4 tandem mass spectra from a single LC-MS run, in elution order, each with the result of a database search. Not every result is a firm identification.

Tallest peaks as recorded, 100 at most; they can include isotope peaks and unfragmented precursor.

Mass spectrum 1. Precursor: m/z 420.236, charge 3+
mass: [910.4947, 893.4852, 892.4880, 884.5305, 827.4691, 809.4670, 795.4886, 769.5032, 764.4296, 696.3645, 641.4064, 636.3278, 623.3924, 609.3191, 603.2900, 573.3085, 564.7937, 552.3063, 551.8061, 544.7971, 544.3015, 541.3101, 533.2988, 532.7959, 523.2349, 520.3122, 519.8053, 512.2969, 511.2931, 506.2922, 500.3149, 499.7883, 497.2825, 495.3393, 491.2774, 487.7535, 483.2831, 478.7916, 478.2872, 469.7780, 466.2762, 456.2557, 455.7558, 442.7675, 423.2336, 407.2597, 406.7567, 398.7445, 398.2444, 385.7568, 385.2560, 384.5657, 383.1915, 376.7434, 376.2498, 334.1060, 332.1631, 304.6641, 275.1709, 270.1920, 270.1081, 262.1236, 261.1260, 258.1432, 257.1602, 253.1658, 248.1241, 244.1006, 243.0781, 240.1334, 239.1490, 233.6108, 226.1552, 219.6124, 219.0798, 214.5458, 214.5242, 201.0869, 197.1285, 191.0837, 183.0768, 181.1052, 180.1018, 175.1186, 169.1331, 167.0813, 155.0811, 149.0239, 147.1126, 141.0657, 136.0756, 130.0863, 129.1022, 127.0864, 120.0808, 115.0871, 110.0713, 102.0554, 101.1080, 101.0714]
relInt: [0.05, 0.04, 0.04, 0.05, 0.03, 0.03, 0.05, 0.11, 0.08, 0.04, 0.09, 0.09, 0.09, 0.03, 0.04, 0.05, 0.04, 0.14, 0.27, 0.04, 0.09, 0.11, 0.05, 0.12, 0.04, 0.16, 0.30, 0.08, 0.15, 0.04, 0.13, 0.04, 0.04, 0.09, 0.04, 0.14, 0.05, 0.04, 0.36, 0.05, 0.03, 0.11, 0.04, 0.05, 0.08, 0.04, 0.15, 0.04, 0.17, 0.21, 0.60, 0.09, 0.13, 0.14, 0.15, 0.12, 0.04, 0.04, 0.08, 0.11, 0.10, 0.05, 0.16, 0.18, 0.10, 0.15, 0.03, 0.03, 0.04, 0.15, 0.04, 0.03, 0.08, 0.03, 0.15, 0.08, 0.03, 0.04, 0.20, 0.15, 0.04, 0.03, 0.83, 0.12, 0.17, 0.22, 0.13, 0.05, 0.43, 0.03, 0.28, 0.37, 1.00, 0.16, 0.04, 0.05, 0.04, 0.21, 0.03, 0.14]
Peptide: not identified

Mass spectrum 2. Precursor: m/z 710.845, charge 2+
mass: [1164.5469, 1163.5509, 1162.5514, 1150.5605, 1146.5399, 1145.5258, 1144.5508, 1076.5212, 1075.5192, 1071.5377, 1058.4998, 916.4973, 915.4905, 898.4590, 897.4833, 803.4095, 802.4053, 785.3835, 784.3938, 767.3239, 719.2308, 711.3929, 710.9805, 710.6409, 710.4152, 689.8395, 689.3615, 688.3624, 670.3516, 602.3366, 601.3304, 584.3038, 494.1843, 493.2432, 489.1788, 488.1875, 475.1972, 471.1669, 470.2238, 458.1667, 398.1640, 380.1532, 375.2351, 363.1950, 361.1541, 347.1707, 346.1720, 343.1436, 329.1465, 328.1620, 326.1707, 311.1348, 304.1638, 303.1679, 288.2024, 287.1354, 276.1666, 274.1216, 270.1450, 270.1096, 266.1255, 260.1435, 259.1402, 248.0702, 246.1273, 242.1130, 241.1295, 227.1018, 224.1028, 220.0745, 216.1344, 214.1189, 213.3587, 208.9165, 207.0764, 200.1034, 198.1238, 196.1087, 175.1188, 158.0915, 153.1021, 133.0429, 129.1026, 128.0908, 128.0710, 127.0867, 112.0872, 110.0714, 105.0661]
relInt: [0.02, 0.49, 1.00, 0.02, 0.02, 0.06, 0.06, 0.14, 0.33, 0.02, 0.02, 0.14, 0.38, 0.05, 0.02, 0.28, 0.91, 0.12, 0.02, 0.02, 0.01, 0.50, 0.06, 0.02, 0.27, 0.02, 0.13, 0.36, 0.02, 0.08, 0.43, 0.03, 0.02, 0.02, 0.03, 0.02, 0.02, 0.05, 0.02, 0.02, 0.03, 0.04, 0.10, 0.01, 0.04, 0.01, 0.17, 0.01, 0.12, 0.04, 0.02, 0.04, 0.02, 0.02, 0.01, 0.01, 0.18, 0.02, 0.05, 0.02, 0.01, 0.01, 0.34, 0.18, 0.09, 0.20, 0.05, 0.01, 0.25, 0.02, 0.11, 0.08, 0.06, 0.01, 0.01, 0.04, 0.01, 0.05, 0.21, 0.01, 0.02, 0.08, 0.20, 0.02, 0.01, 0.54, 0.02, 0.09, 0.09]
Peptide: SK(carb)SC(cam)INSPEVTR
Est. probability: 85%
Share of listed intensity explained: 71%; Taxon: Dreissena polymorpha; Order not fixed by the main ion series: S1-K2, P8-E9
Peak annotations: y10 1162.5514; y7 802.4053; y10 13C 1163.5509; y5 601.3304; y8 915.4905; y6 688.3624; b2 259.1402; y9 1075.5192; y7 13C 803.4095; y1 175.1188; b2-NH3 242.1130; y2 276.1666; SC(cam) internal 248.0702; b3 346.1720; y9 13C 1076.5212; y8 13C 916.4973; y6 13C 689.3615; y7-NH3 785.3835; b3-NH3 329.1465; y3 375.2351; C(cam)I-CO internal 246.1273; y5 13C 602.3366; imm(C(cam)) 133.0429; b10 1145.5258; y10-H2O 1144.5508; y8-NH3 898.4590; b2-H2O 241.1295; SC(cam)I internal 361.1541; b3-H2O 328.1620; b4-NH3 489.1788; y5-NH3 584.3038; y10 13C2 1164.5469; SC(cam)-CO internal 220.0745; PEV internal 326.1707; y7-H2O 784.3938; y9-NH3 1058.4998; y6-H2O 670.3516; C(cam)I internal 274.1216; b4-H2O 488.1875; SC(cam)IN internal 475.1972; y8-H2O 897.4833; imm(R-NH3) 112.0872; b2 13C 260.1435; SC(cam)I-H2O internal 343.1436; PE internal 227.1018; y1-NH3 158.0915

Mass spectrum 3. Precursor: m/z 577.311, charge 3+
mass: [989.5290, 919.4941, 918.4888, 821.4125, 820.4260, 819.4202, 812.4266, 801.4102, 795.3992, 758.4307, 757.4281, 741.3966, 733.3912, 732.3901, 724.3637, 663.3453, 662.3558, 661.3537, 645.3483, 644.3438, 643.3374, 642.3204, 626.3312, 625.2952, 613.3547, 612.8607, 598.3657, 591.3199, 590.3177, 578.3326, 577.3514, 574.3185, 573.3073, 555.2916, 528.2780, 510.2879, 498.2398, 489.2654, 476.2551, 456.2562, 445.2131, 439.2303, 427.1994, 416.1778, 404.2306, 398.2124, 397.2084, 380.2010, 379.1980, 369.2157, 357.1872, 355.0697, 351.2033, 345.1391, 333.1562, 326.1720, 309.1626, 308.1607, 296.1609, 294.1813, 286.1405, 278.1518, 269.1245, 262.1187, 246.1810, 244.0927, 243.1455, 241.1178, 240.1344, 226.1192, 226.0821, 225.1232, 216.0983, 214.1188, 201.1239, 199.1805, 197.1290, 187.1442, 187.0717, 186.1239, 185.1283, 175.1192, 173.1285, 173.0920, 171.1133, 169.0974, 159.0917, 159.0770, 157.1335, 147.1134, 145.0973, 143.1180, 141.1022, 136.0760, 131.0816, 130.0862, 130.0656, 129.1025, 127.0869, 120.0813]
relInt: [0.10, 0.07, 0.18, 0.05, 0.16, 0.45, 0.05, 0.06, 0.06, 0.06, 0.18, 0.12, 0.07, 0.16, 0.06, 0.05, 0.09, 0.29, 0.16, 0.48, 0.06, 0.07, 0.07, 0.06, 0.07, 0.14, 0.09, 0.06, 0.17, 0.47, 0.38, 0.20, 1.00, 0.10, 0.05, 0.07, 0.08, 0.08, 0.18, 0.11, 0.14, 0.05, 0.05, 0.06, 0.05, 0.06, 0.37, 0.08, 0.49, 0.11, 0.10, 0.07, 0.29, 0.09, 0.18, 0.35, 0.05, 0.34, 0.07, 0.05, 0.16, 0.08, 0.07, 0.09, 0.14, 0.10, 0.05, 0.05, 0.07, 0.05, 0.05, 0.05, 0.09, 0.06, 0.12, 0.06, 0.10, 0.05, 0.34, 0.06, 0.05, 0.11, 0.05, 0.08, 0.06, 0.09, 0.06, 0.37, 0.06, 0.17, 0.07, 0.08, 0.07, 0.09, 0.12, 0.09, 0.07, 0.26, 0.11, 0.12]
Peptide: DAVAK(carb)NVAVSAATNEVK
Est. probability: 90%
Share of listed intensity explained: 32%; Taxon: Dreissena polymorpha; Order not fixed by the main ion series: D1-A2, A4-K5, N14-E15
Peak annotations: y8 819.4202; a2 159.0770; b2 187.0717; y6 661.3537; y1-H2O 129.1025; y9 918.4888; y1 147.1134; y5 590.3177; b3 286.1405; y8 13C 820.4260; y7 732.3901; y2 246.1810; b7 741.3966; b9(2+) 456.2562; AK(carb)N internal 357.1872; y10 989.5290; y1-NH3 130.0862; TNE internal 345.1391; y6 13C 662.3558; y4 489.2654; y7 13C 733.3912; b6 642.3204; y9 13C 919.4941; ATNE internal 416.1778; b6-NH3 625.2952; b7-NH3 724.3637; y8-H2O 801.4102; y6-H2O 643.3374; y5 13C 591.3199; b8-NH3 795.3992; b8 812.4266; b5 528.2780

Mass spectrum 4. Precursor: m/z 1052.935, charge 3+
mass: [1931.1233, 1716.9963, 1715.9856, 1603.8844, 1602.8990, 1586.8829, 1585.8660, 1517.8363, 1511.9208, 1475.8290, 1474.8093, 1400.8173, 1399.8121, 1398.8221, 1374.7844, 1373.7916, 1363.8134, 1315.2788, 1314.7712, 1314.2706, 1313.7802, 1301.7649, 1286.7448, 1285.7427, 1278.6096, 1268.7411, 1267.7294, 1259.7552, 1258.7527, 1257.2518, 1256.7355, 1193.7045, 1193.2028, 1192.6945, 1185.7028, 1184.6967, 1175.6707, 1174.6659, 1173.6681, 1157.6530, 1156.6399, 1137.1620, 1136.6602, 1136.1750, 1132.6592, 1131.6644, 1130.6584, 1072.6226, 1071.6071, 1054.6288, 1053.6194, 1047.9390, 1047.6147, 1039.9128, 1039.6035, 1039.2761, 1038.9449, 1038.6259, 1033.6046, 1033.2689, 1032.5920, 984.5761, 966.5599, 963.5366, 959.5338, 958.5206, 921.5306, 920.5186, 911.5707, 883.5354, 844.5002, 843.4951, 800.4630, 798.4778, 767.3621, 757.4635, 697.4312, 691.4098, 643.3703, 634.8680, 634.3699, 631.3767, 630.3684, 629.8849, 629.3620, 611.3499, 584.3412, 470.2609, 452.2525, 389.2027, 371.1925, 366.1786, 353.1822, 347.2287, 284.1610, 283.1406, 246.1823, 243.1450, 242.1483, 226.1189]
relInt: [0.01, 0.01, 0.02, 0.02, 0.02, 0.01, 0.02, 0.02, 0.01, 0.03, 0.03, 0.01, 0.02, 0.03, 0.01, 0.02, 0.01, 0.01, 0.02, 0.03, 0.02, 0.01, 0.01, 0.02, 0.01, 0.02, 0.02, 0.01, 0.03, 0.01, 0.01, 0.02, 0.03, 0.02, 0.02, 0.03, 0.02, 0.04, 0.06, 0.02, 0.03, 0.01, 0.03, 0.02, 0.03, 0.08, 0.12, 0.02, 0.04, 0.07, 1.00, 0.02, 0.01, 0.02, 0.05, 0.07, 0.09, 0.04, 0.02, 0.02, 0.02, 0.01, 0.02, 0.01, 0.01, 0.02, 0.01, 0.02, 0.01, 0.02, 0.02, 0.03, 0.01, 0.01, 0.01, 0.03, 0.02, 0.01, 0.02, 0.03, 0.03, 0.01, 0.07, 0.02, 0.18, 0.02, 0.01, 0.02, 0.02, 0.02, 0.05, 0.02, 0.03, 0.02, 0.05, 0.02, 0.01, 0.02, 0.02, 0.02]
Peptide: unassigned

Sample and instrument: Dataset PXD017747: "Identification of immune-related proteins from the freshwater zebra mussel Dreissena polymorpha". Organism(s): Dreissena polymorpha. The study looks for immune proteins of the zebra mussel Dreissena polymorpha by exposing pooled hemolymph ex vivo for 4 h to the protozoan Cryptosporidium parvum or to RNA poly I:C (a virus mimic), against unexposed controls. Hemocytes and plasma were analysed separately by label-free shotgun proteomics, with five replicates per condition and compartment. Protein digestion was performed with trypsin. The spectra were recorded on Q Exactive HF.